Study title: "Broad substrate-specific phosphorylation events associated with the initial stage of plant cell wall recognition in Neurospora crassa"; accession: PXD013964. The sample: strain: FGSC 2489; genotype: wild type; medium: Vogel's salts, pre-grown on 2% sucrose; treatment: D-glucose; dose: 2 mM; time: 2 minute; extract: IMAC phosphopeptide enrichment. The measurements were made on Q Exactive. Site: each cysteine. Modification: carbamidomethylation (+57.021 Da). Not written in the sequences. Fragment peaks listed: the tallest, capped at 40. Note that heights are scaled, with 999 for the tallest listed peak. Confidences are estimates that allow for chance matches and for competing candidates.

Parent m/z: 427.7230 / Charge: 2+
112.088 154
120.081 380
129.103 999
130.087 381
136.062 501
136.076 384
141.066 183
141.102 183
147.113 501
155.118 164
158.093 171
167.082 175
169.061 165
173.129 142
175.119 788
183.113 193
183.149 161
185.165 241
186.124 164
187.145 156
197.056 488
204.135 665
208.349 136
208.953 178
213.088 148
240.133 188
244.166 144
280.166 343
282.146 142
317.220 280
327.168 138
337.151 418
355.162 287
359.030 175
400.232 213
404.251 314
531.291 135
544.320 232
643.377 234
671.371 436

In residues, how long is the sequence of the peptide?
The peptide is 8 residues long.

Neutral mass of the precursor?
Neutral mass: 853.431 Da; formula: (m/z − 1.00728) × 2.

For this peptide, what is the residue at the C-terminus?
K = lysine.

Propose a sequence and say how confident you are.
{"IS(+79.97)GLSLGK": "99%"}

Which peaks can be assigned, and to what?
m/z 129.103: y1-H2O+
m/z 130.087: y1-NH3+
m/z 147.113: y1+
m/z 183.113: b2-H3PO4+
m/z 186.124: y2-H2O+
m/z 204.135: y2+
m/z 240.133: b3-H3PO4+
m/z 317.220: y3+
m/z 404.251: y4+
m/z 643.377: y7-H3PO4+

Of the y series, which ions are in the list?
y1, y2, y3 and y4.

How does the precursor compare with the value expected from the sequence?
Theoretical m/z = 427.7228, thus error = +0.5 ppm.